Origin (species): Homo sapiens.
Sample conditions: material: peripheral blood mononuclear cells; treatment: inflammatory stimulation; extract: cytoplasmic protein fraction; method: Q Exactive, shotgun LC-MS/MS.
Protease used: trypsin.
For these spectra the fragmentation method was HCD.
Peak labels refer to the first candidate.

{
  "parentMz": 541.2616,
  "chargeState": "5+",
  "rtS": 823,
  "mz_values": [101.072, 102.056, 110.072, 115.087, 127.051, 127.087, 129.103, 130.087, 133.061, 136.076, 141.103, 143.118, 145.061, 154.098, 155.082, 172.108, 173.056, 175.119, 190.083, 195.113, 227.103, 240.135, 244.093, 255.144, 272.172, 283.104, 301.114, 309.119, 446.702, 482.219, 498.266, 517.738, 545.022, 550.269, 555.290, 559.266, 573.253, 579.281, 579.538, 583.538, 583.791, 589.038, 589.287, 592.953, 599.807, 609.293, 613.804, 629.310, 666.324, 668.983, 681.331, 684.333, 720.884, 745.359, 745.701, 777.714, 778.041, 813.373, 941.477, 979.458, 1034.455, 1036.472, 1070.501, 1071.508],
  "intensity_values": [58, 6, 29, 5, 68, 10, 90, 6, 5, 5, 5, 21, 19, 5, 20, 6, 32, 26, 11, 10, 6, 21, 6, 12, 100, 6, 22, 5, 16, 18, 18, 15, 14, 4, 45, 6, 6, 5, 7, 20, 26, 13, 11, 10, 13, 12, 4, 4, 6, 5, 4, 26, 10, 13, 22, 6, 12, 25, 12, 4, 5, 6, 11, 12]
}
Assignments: 175.119: y1, 272.172: y2, 498.266: y4, 555.290: y5, 684.333: y6, 813.373: y7, 941.477: y8, 1070.501: y9, 599.807: y10^2+, 745.359: y20^3+, 777.714: y21^3+, 173.056: b2, 301.114: b3, 255.144: y2-17, 666.324: y6-18, 283.104: b3-18, 145.061: a2, 101.072: imm Q, 102.056: imm E, 110.072: imm H, 1071.508: y9 isotope
Top hit: GDQAPGHDREAEAAVKEKEEGPEPR (confidence 99%)
PTMs: none | Share of listed intensity explained: 47% | Bonds covered: 13 of 24 | Protein match: Synaptotagmin-like protein 1 (SYTL1, Q8IYJ3) | Residues: 114-138 | Taxon: Homo sapiens | Observed mass: 2701.272 Da | Residues the ladder does not order: G1-D2, G6-V15, P22-E23